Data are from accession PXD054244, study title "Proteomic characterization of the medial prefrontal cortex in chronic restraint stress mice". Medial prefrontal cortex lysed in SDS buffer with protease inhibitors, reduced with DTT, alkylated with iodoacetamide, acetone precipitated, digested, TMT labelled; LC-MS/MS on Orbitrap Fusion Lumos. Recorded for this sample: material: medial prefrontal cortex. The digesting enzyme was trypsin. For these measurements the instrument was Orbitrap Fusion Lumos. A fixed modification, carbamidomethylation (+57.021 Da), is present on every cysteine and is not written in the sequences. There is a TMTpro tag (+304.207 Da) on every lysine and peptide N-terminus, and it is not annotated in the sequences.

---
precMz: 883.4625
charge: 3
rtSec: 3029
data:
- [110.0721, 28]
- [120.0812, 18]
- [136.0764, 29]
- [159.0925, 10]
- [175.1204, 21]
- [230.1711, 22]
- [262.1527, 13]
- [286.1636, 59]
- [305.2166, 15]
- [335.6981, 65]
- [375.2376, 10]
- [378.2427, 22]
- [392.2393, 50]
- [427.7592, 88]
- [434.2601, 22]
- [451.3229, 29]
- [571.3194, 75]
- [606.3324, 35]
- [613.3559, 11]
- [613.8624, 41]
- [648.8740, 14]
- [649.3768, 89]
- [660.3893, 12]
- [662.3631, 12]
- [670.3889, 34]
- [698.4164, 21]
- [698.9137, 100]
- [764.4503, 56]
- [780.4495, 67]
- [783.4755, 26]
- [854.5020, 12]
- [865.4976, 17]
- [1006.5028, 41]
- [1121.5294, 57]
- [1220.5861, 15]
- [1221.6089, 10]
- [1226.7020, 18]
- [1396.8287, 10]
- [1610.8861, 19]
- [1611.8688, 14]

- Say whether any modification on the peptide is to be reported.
  None to report.

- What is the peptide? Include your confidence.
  {"EHVIAIEDAFVNSQEWTLSR": "99%"}

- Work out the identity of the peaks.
  y1 +R 175.12, y2 +S 262.15, y3 +L 375.24, y5 +WT 662.36, y8 +SQE 1006.50, b1 +E 434.26, b2 +H 571.32, b2(2+) 286.16, b3 +V 670.39, b3(2+) 335.70, b4 +I 783.48, b4(2+) 392.24, b5(2+) +A 427.76, b8(2+) +IED 606.33, immonium H 110.07, immonium F 120.08, immonium W 159.09, cleaved tag 305.22

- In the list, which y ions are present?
  y1, y2, y3, y5 and y8.